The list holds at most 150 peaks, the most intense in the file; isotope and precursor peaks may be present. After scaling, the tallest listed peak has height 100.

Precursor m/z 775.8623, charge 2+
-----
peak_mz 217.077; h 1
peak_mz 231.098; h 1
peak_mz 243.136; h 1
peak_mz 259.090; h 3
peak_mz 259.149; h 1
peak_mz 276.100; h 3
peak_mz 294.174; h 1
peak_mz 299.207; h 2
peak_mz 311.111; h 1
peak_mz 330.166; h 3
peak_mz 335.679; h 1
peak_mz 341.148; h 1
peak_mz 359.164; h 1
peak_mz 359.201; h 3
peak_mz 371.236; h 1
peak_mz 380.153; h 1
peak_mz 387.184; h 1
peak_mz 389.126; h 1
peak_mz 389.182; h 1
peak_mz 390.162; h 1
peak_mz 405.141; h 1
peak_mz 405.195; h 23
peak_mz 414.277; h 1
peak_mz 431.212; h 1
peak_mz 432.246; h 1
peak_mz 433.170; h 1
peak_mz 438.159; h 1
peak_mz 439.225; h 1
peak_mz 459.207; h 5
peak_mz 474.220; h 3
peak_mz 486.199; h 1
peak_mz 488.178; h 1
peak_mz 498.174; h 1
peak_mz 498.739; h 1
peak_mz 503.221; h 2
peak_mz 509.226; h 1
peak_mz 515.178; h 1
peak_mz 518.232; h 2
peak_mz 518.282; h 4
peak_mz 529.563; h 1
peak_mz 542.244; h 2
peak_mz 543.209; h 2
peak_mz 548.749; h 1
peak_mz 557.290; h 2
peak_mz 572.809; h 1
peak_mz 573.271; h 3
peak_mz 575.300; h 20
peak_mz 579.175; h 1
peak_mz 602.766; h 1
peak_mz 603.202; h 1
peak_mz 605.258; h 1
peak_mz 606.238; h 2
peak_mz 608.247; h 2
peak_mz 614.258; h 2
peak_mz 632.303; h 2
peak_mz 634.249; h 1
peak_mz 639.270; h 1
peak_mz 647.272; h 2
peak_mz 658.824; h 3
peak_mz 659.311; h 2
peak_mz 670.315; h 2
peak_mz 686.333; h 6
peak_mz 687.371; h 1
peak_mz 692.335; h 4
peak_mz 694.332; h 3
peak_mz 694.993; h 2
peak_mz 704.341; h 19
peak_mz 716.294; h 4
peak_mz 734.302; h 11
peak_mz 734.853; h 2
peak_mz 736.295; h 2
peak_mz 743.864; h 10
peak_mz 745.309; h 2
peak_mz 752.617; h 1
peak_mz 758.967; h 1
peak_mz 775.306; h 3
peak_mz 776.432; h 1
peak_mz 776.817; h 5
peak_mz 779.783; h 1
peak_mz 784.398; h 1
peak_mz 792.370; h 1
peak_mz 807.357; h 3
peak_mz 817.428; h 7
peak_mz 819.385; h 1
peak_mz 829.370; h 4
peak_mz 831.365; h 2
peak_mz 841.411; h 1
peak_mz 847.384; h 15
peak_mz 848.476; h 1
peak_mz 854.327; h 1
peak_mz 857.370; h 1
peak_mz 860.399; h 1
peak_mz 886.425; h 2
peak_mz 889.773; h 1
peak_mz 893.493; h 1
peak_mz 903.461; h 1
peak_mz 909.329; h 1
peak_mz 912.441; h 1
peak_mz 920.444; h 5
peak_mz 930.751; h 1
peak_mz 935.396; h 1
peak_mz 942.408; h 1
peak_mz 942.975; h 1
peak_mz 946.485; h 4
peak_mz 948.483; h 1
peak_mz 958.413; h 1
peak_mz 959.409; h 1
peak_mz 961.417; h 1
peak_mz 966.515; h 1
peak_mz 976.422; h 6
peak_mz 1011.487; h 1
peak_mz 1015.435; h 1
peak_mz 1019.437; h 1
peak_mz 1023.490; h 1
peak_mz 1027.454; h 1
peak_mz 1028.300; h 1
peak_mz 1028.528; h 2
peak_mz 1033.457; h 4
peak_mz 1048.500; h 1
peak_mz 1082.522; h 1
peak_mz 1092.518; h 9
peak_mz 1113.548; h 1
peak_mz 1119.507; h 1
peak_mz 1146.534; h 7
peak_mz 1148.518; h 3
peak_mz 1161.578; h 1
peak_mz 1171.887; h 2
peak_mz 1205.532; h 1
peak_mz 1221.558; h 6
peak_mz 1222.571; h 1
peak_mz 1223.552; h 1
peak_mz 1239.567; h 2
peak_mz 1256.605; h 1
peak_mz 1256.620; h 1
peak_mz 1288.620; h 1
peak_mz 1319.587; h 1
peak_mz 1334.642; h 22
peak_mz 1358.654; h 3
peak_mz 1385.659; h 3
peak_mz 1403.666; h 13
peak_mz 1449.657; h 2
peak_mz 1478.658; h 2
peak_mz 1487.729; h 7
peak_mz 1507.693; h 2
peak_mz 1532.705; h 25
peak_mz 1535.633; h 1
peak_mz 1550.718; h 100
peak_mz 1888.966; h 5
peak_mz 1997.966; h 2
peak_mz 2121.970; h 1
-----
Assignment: TDLEM[Oxidation]QIEGLKEE
Match confidence: 99%
Modifications: oxidation on M5 | Elemental formula: C64H107N15O27S | Monoisotopic mass: 1549.7182 Da | Precursor error: -5.2 ppm | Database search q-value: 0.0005 | Protein match: Keratin, type I cytoskeletal 16 (KRT16, P08779) | Taxon: Homo sapiens | Specificity: one end was not made by the enzyme | Order taken from the database: K11-E12
Peaks accounted for: b2 = 217.077, y2-H2O = 259.090, internal M[Oxidation]Q = 276.100, internal GLK = 299.207, b3 = 330.166, y3-H2O = 387.184, internal M[Oxidation]QI = 389.182, internal EM[Oxidation]Q = 405.141, y3 = 405.195, a4 = 431.212, b4 = 459.207, y4 = 518.282, b5-CH4SO = 542.244, y5-H2O = 557.290, y5 = 575.300, y10-NH3++ = 602.766, b5 = 606.238, y11-H2O++ = 658.824, y11-NH3++ = 659.311, y6-H2O = 686.333, y6 = 704.341, b6-H2O = 716.294, b6 = 734.302, prec-CH4SO++ = 743.864, y7 = 817.428, a7 = 819.385, b7-H2O = 829.370, b7 = 847.384, b8-H2O = 958.413, b8-NH3 = 959.409, b8 = 976.422, b9-H2O = 1015.435, b9 = 1033.457, y9 = 1092.518, b10 = 1146.534, y10 = 1221.558, y10 M+1 = 1222.571, b11-H2O = 1256.605, y11 = 1334.642, b12-H2O = 1385.659, b12 = 1403.666, y12 = 1449.657, prec = 1550.718

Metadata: The sample analysed here came from Rattus norvegicus. Experimental condition: material: mesenteric artery; extract: anti-acetylated tubulin immunoprecipitation, trypsin and Glu-C digest. Proteins were cut into peptides with trypsin. Acquired on timsTOF Pro. The peak lists were processed by MaxQuant, which moves fragments of known charge to their 1+ m/z.